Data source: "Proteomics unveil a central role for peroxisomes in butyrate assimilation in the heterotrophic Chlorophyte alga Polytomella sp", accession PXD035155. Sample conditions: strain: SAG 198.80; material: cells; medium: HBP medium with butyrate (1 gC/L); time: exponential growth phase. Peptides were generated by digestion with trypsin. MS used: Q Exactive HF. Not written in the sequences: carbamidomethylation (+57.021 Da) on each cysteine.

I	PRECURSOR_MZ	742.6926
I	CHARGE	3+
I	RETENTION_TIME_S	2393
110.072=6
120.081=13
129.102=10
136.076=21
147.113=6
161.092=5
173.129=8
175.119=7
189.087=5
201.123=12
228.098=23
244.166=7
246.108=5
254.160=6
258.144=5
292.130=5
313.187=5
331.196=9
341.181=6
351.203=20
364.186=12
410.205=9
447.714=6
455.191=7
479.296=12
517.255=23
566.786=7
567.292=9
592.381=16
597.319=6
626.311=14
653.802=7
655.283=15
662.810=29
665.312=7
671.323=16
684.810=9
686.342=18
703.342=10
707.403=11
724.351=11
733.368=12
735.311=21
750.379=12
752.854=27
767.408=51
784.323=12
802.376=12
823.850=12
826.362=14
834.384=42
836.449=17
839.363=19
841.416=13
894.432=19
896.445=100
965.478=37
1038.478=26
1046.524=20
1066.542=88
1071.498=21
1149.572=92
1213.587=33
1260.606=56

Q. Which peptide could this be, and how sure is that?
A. STGISLYYQM[Oxidation]TEEDLKGFK, 0.99

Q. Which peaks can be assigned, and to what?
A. 120.081 is imm. F; 129.102 is y1-H2O; 136.076 is imm. Y; 147.113 is y1; 161.092 is a2; 189.087 is b2; 228.098 is b3-H2O; 246.108 is b3; 258.144 is internal GIS; 341.181 is b4-H2O; 351.203 is y3; 364.186 is internal SLY; 455.191 is internal YYQ; 479.296 is y4; 592.381 is y5; 662.810 is y11-NH3²⁺; 671.323 is y11²⁺; 707.403 is y6; 752.854 is y12²⁺; 834.384 is y13²⁺; 836.449 is y7; 1066.542 is y9; 1149.572 is y10-CH4SO; 1213.587 is y10

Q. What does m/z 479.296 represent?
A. That peak, m/z 479.296, is y4: the last 4 residues (KGFK), charge 1+.